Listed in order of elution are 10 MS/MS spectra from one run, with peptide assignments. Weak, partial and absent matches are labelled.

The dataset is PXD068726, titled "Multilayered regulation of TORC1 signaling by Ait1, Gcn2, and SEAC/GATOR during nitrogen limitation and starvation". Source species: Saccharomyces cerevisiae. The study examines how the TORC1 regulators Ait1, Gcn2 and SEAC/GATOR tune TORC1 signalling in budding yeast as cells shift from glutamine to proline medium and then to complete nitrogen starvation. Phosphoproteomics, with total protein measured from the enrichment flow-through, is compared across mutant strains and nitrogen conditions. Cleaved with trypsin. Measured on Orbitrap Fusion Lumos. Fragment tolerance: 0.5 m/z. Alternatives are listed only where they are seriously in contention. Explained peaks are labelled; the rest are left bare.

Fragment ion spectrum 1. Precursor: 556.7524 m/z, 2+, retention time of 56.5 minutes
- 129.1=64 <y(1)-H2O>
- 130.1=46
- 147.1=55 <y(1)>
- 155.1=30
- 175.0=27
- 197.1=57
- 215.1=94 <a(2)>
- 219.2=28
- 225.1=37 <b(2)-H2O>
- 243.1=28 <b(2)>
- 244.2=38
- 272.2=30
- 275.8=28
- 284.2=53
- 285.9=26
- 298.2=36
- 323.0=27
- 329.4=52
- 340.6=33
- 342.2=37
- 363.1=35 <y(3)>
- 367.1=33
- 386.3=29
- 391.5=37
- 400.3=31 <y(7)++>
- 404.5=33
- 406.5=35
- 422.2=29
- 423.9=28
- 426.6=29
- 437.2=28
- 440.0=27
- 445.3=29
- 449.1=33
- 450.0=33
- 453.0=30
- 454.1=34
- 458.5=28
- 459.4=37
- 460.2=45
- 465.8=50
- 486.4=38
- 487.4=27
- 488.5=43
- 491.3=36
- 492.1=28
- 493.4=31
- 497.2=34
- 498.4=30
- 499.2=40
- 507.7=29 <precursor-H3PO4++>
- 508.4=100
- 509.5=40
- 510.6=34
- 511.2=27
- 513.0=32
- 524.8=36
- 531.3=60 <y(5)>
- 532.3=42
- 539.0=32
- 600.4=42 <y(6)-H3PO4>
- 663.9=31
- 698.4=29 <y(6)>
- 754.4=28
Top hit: ELATS[+79.9663]PASEK, 0.95
Mods: phosphorylation on S5
Calculated mass: 1111.4798 Da
Precursor mass error: +9.4 ppm
Intensity explained: 21%
Cleavages seen: 6 of 9
Precursor neutral mass: 1111.490 Da

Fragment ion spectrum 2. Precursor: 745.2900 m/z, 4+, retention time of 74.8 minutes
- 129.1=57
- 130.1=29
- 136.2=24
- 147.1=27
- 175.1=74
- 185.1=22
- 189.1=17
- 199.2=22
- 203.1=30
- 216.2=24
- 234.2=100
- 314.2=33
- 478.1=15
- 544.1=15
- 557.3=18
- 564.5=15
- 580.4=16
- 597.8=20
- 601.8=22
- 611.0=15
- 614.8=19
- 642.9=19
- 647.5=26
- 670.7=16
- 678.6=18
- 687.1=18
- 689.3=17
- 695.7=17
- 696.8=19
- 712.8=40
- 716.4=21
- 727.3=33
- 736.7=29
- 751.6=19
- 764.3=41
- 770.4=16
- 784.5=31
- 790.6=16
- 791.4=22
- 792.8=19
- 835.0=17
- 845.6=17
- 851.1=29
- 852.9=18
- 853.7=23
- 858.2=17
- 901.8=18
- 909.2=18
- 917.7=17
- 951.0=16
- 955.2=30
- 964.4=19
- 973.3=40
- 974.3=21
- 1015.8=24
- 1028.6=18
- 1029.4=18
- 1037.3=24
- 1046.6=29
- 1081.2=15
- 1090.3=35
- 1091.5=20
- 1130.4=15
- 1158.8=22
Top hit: unidentified
Precursor neutral mass: 2977.131 Da

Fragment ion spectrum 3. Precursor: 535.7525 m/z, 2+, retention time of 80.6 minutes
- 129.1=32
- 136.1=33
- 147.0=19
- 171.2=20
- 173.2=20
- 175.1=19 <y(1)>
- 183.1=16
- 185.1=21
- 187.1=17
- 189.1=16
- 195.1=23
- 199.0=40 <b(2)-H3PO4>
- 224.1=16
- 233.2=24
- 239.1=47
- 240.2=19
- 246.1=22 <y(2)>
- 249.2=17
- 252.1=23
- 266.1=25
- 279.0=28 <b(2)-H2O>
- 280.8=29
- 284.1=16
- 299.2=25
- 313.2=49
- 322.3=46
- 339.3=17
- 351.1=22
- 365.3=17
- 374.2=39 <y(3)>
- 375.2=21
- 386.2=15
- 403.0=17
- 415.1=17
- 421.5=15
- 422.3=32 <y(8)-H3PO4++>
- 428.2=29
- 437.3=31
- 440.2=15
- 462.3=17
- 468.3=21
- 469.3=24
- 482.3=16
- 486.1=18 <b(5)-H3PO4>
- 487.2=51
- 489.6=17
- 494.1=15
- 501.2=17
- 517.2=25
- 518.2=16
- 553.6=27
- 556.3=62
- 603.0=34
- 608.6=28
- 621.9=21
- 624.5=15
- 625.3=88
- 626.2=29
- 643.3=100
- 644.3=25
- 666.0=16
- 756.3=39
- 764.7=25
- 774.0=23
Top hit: ES[+79.9663]LSSLQAR, 0.90
Mods: phosphorylation on S2
Calculated mass: 1069.4805 Da
Precursor mass error: +9.3 ppm
Intensity explained: 12%
Cleavages seen: 3 of 8
Precursor neutral mass: 1069.490 Da

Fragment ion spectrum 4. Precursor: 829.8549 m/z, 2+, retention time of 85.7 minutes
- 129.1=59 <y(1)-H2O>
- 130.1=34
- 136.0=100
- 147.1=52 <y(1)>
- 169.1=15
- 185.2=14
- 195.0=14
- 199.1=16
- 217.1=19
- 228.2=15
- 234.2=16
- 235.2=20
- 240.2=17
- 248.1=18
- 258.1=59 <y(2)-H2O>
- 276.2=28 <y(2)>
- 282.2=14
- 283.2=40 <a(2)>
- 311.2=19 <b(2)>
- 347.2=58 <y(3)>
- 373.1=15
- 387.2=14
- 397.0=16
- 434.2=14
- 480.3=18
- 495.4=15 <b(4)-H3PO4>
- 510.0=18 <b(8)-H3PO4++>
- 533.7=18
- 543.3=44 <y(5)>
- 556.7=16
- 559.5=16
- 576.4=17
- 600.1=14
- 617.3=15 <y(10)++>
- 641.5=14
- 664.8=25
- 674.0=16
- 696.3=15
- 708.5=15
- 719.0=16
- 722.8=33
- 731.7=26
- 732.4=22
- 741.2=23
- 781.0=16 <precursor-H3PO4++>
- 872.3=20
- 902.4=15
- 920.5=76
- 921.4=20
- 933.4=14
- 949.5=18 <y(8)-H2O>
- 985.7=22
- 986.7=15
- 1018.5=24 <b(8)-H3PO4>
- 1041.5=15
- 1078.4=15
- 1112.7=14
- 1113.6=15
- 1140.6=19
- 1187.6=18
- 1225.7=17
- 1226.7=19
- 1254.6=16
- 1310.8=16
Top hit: YFDS[+79.9663]VRST[+79.9663]PVAEK, 0.50; else YFDSVRS[+79.9663]T[+79.9663]PVAEK, 0.35; else YFDS[+79.9663]VRS[+79.9663]TPVAEK, 0.10
These differ only in where the modification sits.
Precursor neutral mass: 1657.695 Da

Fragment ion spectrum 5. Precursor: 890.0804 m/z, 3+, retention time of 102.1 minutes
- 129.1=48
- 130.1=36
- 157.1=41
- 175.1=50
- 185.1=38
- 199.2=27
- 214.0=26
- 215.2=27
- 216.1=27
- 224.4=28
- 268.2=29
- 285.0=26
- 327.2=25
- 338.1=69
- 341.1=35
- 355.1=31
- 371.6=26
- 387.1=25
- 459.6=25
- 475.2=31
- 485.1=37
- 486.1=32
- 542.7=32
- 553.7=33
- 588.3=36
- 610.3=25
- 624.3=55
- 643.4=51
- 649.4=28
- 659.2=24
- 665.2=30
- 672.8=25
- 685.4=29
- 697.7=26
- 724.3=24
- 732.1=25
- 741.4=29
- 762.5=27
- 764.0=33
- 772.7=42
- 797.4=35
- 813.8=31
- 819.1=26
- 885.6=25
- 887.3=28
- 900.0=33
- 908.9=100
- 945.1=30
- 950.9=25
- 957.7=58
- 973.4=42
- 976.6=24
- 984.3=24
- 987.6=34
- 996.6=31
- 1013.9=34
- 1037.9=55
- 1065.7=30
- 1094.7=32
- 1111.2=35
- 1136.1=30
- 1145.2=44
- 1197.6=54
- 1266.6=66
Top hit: no confident match
Precursor neutral mass: 2667.219 Da

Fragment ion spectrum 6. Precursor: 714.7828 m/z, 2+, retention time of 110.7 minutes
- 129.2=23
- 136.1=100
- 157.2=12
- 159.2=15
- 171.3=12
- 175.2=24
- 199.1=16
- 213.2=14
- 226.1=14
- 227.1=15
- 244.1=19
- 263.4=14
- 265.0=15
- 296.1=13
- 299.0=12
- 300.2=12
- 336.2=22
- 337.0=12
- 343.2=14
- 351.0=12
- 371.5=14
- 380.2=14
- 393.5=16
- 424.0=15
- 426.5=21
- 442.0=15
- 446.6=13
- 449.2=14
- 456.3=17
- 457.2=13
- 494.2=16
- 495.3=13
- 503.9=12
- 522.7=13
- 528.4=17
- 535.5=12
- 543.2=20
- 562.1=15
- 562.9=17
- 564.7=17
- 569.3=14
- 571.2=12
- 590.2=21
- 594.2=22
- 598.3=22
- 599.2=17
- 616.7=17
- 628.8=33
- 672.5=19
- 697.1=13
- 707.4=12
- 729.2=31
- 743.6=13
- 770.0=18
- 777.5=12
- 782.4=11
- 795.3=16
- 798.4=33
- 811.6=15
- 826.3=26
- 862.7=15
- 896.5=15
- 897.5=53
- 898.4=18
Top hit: none found
Precursor neutral mass: 1427.551 Da

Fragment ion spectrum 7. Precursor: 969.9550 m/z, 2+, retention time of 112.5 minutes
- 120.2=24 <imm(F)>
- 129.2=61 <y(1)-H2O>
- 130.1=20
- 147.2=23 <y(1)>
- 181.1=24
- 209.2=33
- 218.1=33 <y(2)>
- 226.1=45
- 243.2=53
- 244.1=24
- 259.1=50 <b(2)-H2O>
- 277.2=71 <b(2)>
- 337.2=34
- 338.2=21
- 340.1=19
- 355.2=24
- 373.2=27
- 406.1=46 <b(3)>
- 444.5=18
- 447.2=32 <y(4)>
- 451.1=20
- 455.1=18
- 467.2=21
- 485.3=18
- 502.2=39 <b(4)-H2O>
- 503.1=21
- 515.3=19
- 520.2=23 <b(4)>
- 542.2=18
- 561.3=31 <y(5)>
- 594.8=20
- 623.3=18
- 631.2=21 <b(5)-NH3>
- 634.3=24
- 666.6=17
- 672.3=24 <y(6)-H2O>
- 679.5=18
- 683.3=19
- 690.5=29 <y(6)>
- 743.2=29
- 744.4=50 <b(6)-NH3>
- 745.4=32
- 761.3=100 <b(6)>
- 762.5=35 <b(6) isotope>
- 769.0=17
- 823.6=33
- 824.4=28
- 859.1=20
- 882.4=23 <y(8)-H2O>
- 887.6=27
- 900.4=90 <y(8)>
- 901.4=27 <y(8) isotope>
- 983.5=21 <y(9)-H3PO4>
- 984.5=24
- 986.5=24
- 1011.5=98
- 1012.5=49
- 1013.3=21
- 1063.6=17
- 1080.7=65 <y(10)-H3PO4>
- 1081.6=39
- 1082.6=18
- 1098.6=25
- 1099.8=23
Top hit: [+42.0106]-SFENKLPT[+79.9663]PLENNDAK, 0.99
Mods: acetylation on the N-terminus and phosphorylation on T8
Calculated mass: 1937.8772 Da
Precursor mass error: +9.4 ppm
Intensity explained: 45%
Cleavages seen: 10 of 15
Precursor neutral mass: 1937.895 Da

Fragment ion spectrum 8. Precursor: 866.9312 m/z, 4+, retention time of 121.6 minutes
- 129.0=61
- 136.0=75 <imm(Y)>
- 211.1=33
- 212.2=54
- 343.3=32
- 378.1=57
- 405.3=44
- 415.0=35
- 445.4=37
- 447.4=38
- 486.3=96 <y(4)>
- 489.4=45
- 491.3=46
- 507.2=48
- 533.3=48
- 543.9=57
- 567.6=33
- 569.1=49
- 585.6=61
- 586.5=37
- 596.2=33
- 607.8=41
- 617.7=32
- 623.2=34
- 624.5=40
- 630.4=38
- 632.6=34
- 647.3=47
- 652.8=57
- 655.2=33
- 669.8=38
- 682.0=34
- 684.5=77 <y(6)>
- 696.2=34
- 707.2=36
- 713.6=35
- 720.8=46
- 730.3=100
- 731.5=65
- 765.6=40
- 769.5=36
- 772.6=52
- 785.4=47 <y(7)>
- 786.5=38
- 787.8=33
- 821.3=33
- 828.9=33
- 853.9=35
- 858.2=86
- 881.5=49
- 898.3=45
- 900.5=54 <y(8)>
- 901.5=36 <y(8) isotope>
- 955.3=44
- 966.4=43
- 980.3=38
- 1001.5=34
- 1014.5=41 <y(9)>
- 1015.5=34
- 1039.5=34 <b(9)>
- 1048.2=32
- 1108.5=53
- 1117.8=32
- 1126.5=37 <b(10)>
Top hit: ERTATIS[+79.9663]AESPPPLQYNAPPSYNDTVVPLTR, 0.30; else ERTAT[+79.9663]ISAESPPPLQYNAPPSYNDTVVPLTR, 0.30; else ERT[+79.9663]ATISAESPPPLQYNAPPSYNDTVVPLTR, 0.25
These differ only in where the modification sits.
Precursor neutral mass: 3463.696 Da

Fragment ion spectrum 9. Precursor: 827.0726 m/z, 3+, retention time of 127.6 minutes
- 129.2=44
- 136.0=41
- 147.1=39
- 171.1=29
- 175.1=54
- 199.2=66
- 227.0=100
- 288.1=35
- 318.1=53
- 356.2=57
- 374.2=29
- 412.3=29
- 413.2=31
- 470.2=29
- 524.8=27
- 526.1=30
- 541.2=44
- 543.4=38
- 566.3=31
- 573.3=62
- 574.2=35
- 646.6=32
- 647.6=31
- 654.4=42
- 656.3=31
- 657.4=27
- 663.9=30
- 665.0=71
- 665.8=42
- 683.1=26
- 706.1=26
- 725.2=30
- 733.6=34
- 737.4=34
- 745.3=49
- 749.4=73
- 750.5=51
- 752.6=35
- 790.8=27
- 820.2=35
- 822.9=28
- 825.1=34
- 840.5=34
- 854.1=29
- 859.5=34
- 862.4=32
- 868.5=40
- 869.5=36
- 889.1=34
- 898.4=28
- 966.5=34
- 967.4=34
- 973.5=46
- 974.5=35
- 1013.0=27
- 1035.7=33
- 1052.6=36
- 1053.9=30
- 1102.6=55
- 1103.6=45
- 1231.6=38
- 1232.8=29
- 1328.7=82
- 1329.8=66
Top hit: no reliable match
Precursor neutral mass: 2478.196 Da

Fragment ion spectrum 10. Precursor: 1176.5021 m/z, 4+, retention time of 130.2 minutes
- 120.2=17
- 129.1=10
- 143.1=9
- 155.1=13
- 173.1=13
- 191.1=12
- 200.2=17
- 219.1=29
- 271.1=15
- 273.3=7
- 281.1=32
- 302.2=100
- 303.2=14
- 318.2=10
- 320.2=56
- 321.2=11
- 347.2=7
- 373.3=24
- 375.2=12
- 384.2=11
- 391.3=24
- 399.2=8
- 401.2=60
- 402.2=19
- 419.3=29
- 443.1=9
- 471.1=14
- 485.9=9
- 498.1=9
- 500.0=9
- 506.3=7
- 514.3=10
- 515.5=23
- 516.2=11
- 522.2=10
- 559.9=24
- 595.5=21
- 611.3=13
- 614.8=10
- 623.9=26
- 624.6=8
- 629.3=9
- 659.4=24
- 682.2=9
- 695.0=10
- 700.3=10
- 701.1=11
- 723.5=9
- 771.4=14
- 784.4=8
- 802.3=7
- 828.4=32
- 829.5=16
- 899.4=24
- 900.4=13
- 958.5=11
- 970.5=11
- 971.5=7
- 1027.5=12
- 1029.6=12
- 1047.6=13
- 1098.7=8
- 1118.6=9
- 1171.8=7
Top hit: no confident match
Precursor neutral mass: 4701.979 Da